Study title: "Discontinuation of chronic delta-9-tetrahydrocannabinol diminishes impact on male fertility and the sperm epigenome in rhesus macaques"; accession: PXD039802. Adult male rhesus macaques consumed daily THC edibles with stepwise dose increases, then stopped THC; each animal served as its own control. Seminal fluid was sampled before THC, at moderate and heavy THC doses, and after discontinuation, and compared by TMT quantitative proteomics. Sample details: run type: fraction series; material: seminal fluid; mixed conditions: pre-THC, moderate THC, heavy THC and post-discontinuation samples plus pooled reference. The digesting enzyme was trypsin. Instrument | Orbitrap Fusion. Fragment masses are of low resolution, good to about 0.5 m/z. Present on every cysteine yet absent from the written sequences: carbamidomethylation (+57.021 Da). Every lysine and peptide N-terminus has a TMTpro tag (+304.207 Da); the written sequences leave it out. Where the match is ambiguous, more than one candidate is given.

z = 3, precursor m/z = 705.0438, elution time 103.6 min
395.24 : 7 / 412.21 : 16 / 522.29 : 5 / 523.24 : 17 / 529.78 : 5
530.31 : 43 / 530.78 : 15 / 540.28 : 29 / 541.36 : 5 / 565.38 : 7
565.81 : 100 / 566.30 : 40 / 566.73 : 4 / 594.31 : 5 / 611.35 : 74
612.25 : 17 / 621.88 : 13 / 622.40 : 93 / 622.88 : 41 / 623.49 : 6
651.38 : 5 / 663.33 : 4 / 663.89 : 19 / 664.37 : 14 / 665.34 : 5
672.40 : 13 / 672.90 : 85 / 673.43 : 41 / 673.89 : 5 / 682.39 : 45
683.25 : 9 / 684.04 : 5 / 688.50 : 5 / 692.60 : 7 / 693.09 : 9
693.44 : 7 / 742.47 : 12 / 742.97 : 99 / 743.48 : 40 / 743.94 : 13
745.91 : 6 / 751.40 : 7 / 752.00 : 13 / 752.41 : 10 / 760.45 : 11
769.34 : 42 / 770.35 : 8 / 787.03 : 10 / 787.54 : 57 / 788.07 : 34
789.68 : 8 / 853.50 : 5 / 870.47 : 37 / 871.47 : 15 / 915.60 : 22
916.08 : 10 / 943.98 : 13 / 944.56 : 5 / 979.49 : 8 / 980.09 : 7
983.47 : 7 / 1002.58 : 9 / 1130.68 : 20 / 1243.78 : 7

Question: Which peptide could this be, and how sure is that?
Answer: NLDILEGAITSAAQQGAH, confident, 99%

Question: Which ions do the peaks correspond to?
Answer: 395.24 (y4-NH3), 412.21 (y4), 522.29 (y5-H2O), 523.24 (y5-NH3), 540.28 (y5), 541.36 (y5 M+1), 594.31 (y6-NH3), 611.35 (y6), 612.25 (y6 M+1), 622.40 (b9^2), 663.89 (b10-H2O^2), 672.90 (b10^2), 682.39 (y7), 683.25 (y7 M+1), 742.47 (b4-H2O), 742.97 (b12-H2O^2), 751.40 (y8-H2O), 752.00 (b12^2), 760.45 (b4), 769.34 (y8), 770.35 (y8 M+1), 787.54 (b13^2), 853.50 (y9-NH3), 870.47 (y9), 871.47 (y9 M+1), 915.60 (b15^2), 943.98 (b16^2), 979.49 (b17^2), 983.47 (y10), 1002.58 (b6), 1130.68 (b8), 1243.78 (b9)